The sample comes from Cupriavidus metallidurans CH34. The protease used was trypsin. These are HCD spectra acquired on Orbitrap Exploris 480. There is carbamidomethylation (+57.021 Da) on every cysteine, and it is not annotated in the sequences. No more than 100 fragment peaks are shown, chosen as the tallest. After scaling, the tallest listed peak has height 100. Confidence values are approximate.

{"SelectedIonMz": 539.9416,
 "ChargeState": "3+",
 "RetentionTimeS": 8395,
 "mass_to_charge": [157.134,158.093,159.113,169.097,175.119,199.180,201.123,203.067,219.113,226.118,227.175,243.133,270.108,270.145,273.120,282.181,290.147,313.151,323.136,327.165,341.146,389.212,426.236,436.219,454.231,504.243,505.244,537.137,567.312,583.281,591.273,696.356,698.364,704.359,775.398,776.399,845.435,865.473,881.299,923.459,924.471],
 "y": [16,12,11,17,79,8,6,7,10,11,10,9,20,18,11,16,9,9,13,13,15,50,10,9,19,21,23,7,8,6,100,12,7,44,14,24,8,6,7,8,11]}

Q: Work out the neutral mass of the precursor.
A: Mass (neutral) 1616.803 Da, computed as (m/z − 1.00728) × 3.

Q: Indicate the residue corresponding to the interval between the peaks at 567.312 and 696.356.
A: The distance between the peaks is 129.044, which fits the residue mass of glutamate (E), 129.043.

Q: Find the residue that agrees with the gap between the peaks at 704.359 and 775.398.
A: The gap equals 71.039 and corresponds to alanine (A), which has a residue mass of 71.037.

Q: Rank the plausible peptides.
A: DGPALLEFAISDVDR - high, 99%

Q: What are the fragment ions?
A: 591.273: y5; 175.119: y1; 389.212: y3; 704.359: y6; 504.243: y4; 270.108: b3; 454.231: b5; 169.097: internal PA; 282.181: internal PAL; 341.146: b4; 775.398: y7; 323.136: b4-H2O; 158.093: y1-NH3; 696.356: b7; 273.120: y2-NH3; 226.118: internal GPA; 426.236: a5; 227.175: internal LL; 219.113: internal FA; 436.219: b5-H2O; 290.147: y2; 313.151: a4; 243.133: internal LE; 567.312: b6; 199.180: internal LL-CO; 203.067: internal SD; 201.123: internal IS

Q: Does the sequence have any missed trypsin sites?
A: Count: 0.